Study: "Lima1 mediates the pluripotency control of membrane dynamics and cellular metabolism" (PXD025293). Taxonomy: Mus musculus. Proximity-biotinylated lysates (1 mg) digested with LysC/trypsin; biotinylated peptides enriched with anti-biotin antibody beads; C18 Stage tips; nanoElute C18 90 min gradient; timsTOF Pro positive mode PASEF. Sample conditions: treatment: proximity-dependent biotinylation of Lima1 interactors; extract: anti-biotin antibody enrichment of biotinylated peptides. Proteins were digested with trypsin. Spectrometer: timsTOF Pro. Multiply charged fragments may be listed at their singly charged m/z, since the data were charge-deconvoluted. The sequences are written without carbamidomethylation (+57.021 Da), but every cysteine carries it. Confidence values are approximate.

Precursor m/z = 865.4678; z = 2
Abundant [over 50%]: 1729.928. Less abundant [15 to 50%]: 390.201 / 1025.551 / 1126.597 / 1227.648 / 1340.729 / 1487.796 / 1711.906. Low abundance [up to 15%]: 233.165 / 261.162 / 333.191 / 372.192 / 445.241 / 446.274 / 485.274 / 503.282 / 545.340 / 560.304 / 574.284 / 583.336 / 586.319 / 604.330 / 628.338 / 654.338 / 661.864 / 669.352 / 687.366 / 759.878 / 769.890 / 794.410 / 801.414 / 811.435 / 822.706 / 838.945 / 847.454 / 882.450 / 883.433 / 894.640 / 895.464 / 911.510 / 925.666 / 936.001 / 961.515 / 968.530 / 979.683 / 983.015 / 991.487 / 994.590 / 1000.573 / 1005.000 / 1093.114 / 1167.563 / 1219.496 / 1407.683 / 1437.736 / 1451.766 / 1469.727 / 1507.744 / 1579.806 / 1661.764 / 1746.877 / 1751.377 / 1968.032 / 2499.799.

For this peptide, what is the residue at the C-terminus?
It is lysine (K).

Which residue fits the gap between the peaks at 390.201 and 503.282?
Peak-to-peak difference 113.081; matches leucine or isoleucine (L/I), residue mass 113.084.

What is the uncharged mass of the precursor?
It is 1728.921 Da, since (m/z − 1.00728) × 2 gives that value.

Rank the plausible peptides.
EIFLTTGGAGSLHLWK
Match probability: 0.99

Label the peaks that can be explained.
m/z 1729.93: precursor
m/z 1025.55: y10
m/z 1340.73: y13
m/z 390.20: b3
m/z 1227.65: y12
m/z 1126.60: y11
m/z 1487.80: y14
m/z 968.53: y9
m/z 503.28: b4
m/z 372.19: b3-H2O
m/z 586.32: b5-H2O
m/z 604.33: b5
m/z 801.41: b8-H2O
m/z 583.34: y4
m/z 333.19: y2
m/z 911.51: y8
m/z 446.27: y3
m/z 661.86: y13-H2O++
m/z 485.27: b4-H2O
m/z 233.17: internal-IF-CO
m/z 261.16: internal-IF
m/z 687.37: b6-H2O

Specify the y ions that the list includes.
y2, y3, y4, y8, y9, y10, y11, y12, y13 and y14.